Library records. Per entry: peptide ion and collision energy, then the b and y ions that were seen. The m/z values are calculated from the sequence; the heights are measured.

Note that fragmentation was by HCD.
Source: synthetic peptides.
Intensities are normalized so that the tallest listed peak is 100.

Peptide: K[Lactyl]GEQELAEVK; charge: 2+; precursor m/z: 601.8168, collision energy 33
```text
  147.113 / 28.6% (y1)
  246.181 / 24.9% (y2)
  258.145 / 21.7% (b2)
  375.224 / 8.6% (y3)
  387.187 / 26.6% (b3)
  446.261 / 18.7% (y4)
  515.246 / 5.4% (b4)
  559.345 / 14.4% (y5)
  644.289 / 9.4% (b5)
  688.388 / 15.9% (y6)
  816.446 / 14.6% (y7)
  828.410 / 4.9% (b7)
  945.489 / 20.8% (y8)
  957.452 / 6.8% (b8)
  1002.510 / 100.0% (y9)
```

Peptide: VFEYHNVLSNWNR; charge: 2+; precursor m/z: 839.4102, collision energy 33
```text
  175.119 / 49.4% (y1)
  247.144 / 49.6% (b2)
  289.162 / 7.6% (y2)
  376.187 / 26.3% (b3)
  475.241 / 10.1% (y3)
  570.289 / 28.8% (y9++)
  651.821 / 14.9% (y10++)
  676.309 / 40.5% (b5)
  676.316 / 40.5% (y5)
  716.342 / 7.8% (y11++)
  789.400 / 53.6% (y6)
  888.469 / 36.7% (y7)
  1002.504 / 100.0% (b8)
  1002.512 / 100.0% (y8)
  1139.570 / 50.8% (y9)
  1302.634 / 27.6% (y10)
  1431.676 / 13.5% (y11)
```

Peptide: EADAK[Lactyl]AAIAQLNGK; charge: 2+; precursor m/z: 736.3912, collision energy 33
```text
  147.113 / 8.3% (y1)
  201.087 / 2.6% (b2)
  204.134 / 8.5% (y2)
  316.114 / 12.8% (b3)
  318.177 / 16.9% (y3)
  387.151 / 4.1% (b4)
  431.261 / 16.4% (y4)
  559.320 / 12.5% (y5)
  577.806 / 100.0% (b11++)
  587.267 / 5.3% (b5)
  630.357 / 33.6% (y6)
  658.304 / 2.5% (b6)
  729.341 / 3.0% (b7)
  743.441 / 15.9% (y7)
  814.478 / 27.7% (y8)
  885.515 / 46.3% (y9)
  1085.631 / 11.7% (y10)
  1154.605 / 40.8% (b11)
  1156.668 / 3.8% (y11)
  1271.695 / 6.7% (y12)
```

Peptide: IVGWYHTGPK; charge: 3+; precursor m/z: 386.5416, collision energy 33
```text
  147.113 / 64.6% (y1)
  213.160 / 9.8% (b2)
  244.166 / 22.9% (y2)
  270.150 / 4.7% (y5++)
  270.181 / 1.7% (b3)
  301.187 / 50.3% (y3)
  351.682 / 10.3% (y6++)
  402.235 / 86.3% (y4)
  444.722 / 2.9% (y7++)
  473.233 / 6.0% (y8++)
  539.294 / 59.8% (y5)
  702.357 / 100.0% (y6)
  888.436 / 6.8% (y7)
  945.458 / 27.0% (y8)
```

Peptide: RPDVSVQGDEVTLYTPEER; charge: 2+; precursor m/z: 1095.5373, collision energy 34
```text
  175.119 / 100.0% (y1)
  254.161 / 75.5% (b2)
  304.162 / 61.2% (y2)
  369.188 / 79.5% (b3)
  954.464 / 70.3% (b9)
  1236.611 / 46.1% (y10)
```

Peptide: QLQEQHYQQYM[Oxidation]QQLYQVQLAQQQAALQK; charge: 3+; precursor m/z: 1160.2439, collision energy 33
```text
  147.113 / 25.1% (y1)
  242.150 / 44.7% (b2)
  275.171 / 16.5% (y2)
  370.208 / 17.8% (b3)
  388.255 / 33.3% (y3)
  459.293 / 36.9% (y4)
  530.330 / 51.7% (y5)
  592.278 / 17.1% (b9++)
  658.388 / 41.9% (y6)
  747.328 / 34.2% (b11++)
  786.447 / 46.2% (y7)
  875.386 / 15.6% (b13++)
  914.505 / 42.6% (y8)
  985.543 / 100.0% (y9)
  1055.490 / 45.7% (b8)
  1098.627 / 57.1% (y10)
  1183.549 / 40.6% (b9)
  1226.685 / 73.5% (y11)
  1325.754 / 33.3% (y12)
  1346.612 / 28.7% (b10)
  1493.648 / 24.3% (b11)
  1616.875 / 27.9% (y14)
```

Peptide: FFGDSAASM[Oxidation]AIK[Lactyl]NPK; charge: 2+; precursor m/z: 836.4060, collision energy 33
```text
  147.113 / 19.4% (y1)
  244.166 / 100.0% (y2)
  295.144 / 60.8% (b2)
  352.166 / 27.2% (b3)
  358.208 / 92.5% (y3)
  467.193 / 25.9% (b4)
  488.760 / 2.4% (y8++)
  554.225 / 7.4% (b5)
  558.325 / 97.6% (y4)
  625.262 / 9.6% (b6)
  671.409 / 38.9% (y5)
  696.299 / 3.3% (b7)
  742.446 / 52.1% (y6)
  783.331 / 2.3% (b8)
  889.481 / 24.7% (y7)
  976.513 / 75.2% (y8)
  1001.403 / 4.3% (b10)
  1047.550 / 61.7% (y9)
  1118.587 / 24.5% (y10)
  1205.620 / 23.9% (y11)
  1320.646 / 8.9% (y12)
  1377.668 / 39.8% (y13)
  1524.736 / 4.2% (y14)
```

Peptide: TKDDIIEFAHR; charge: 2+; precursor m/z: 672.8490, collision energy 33
```text
  175.119 / 23.4% (y1)
  230.150 / 19.4% (b2)
  312.178 / 7.8% (y2)
  330.167 / 0.9% (y5++)
  345.177 / 11.8% (b3)
  383.215 / 9.3% (y3)
  443.251 / 0.8% (y7++)
  460.204 / 17.0% (b4)
  500.764 / 0.6% (y8++)
  530.283 / 23.4% (y4)
  558.278 / 2.4% (y9++)
  573.288 / 8.8% (b5)
  622.325 / 10.3% (y10++)
  659.326 / 34.9% (y5)
  686.372 / 3.0% (b6)
  772.410 / 57.3% (y6)
  815.415 / 1.1% (b7)
  885.494 / 28.8% (y7)
  962.483 / 1.0% (b8)
  1000.521 / 33.7% (y8)
  1115.548 / 100.0% (y9)
  1170.579 / 1.8% (b10)
```

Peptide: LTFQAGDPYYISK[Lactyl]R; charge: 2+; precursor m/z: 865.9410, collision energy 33
```text
  175.119 / 6.4% (y1)
  215.139 / 7.3% (b2)
  362.207 / 1.0% (b3)
  375.235 / 1.8% (y2)
  462.267 / 11.7% (y3)
  490.266 / 2.4% (b4)
  499.769 / 1.9% (y7++)
  557.282 / 0.5% (y8++)
  561.303 / 1.7% (b5)
  575.351 / 7.6% (y4)
  685.341 / 0.6% (y11++)
  733.352 / 0.8% (b7)
  738.414 / 7.8% (y5)
  901.478 / 4.3% (y6)
  998.531 / 100.0% (y7)
  1113.557 / 6.1% (y8)
  1170.579 / 26.5% (y9)
  1241.616 / 28.9% (y10)
  1369.675 / 6.5% (y11)
  1516.743 / 3.4% (y12)
```

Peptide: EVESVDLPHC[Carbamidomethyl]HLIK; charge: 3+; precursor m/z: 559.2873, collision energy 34
```text
  147.113 / 100.0% (y1)
  187.144 / 15.8% (y3++)
  229.118 / 30.6% (b2)
  260.197 / 21.8% (y2)
  404.218 / 16.1% (y6++)
  452.745 / 35.7% (y7++)
  509.287 / 9.3% (y8++)
  510.340 / 8.9% (y4)
  544.261 / 15.0% (b5)
  566.800 / 16.3% (y9++)
  670.370 / 16.5% (y5)
  807.429 / 18.1% (y6)
  904.482 / 56.5% (y7)
  1132.593 / 15.0% (y9)
```

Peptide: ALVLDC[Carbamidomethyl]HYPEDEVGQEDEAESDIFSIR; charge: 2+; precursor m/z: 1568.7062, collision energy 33
```text
  175.119 / 56.9% (y1)
  185.128 / 42.6% (b2)
  284.197 / 40.5% (b3)
  375.235 / 25.3% (y3)
  397.281 / 11.2% (b4)
  512.308 / 19.1% (b5)
  522.303 / 23.7% (y4)
  635.388 / 100.0% (y5)
  750.414 / 12.4% (y6)
  809.397 / 90.9% (b7)
  837.446 / 19.9% (y7)
  972.461 / 99.2% (b8)
  1037.526 / 16.7% (y9)
  1166.569 / 24.7% (y10)
  1198.556 / 46.0% (b10)
  1313.583 / 30.9% (b11)
  1595.718 / 22.6% (y14)
```

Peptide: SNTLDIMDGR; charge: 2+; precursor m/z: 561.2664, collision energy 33
```text
  175.119 / 19.4% (y1)
  202.082 / 41.3% (b2)
  232.140 / 52.7% (y2)
  303.130 / 23.1% (b3)
  347.167 / 13.2% (y3)
  410.205 / 1.7% (y7++)
  478.208 / 28.9% (y4)
  591.292 / 47.3% (y5)
  706.319 / 100.0% (y6)
  819.403 / 49.0% (y7)
  920.451 / 48.8% (y8)
```

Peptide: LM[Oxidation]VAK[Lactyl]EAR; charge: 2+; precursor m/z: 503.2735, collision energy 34
```text
  175.119 / 18.5% (y1)
  246.156 / 14.0% (y2)
  261.127 / 24.8% (b2)
  288.161 / 12.1% (y4++)
  323.680 / 1.0% (y5++)
  360.195 / 6.0% (b3)
  373.214 / 1.2% (y6++)
  375.199 / 7.2% (y3)
  416.218 / 0.5% (b7++)
  431.232 / 0.9% (b4)
  446.731 / 2.4% (y7++)
  575.315 / 18.1% (y4)
  631.348 / 0.6% (b5)
  646.352 / 68.8% (y5)
  745.420 / 100.0% (y6)
  892.456 / 9.3% (y7)
```

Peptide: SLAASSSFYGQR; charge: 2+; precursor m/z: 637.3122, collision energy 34
```text
  175.119 / 21.4% (y1)
  201.123 / 86.6% (b2)
  272.160 / 53.4% (b3)
  303.178 / 2.7% (y2)
  343.198 / 8.7% (b4)
  360.199 / 14.7% (y3)
  430.230 / 2.1% (b5)
  523.262 / 21.0% (y4)
  670.331 / 21.0% (y5)
  757.363 / 33.7% (y6)
  844.395 / 49.0% (y7)
  914.425 / 5.7% (b9)
  931.427 / 100.0% (y8)
  1002.464 / 74.9% (y9)
  1073.501 / 87.5% (y10)
  1099.505 / 0.8% (b11)
```